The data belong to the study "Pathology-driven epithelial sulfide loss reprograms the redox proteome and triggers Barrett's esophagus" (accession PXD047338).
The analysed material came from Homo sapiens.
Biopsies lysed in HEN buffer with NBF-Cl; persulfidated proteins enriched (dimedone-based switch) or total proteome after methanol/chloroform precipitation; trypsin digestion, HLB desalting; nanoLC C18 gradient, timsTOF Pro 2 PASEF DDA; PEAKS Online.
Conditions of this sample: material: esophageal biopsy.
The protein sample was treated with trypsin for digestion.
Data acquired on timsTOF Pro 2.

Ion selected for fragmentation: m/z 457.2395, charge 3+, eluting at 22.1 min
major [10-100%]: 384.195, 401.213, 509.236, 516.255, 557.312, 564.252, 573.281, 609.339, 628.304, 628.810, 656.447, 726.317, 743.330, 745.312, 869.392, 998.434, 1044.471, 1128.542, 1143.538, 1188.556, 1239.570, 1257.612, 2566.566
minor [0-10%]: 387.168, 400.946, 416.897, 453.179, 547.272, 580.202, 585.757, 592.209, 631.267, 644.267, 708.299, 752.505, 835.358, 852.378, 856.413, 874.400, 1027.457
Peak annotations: y(10) 1143.538, y(9) 1044.471, y(11)^2+ 628.810, y(6) 745.312, y(3) 401.213, y(5) 631.267
Peptide: ILVGNKNDDPER
How sure: 0.99
Other possibilities: nothing close
Mods: none; Share of listed intensity explained: 43%; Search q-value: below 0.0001